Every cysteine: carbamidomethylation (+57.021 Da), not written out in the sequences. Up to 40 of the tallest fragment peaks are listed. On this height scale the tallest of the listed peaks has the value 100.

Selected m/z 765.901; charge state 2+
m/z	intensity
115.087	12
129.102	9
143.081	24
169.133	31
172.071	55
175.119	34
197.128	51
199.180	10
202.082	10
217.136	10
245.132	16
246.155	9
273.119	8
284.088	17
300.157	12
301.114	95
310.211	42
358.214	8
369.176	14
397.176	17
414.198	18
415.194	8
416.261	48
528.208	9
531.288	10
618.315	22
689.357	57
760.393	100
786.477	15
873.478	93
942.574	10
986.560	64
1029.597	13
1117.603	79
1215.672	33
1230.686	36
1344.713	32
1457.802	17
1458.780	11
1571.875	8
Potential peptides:
1. NGEIMLLAASDVAAR, probability 0.99
Molecular formula: C64H111N19O22S
Matched intensity: 73%
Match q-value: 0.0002
From protein: DEAD-box ATP-dependent RNA helicase RhpA (HYPDE_35323, N0BE01)
Precursor neutral mass: 1529.787 Da
Residues whose order the peaks leave open: N1-G2, V12-A13
Interpreted peaks:
ion	m/z
y(1) +R	175.119
y(2) +A	246.155
y(4) +VA	416.261
y(5) +D	531.288
y(6) +S	618.315
y(7) +A	689.357
y(8) +A	760.393
y(9) +L	873.478
y(10) +L	986.560
y(11) +M	1117.603
y(12) +I	1230.686
b(2) +NG	172.071
b(3) +E	301.114
b(4) +I	414.198
b(3)-17	284.088
b(4)-17	397.176
b(5)-17	528.208
a(3)	273.119
int AA-28	115.087
int AA	143.081
int IM-28	217.136
int IM	245.132
int GEI	300.157
int IML	358.214

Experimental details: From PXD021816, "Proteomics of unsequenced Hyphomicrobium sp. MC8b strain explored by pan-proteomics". The biological material was derived from Hyphomicrobium sp. MC8b. Peptides were produced with trypsin as the protease. Acquisition was done on Q Exactive HF.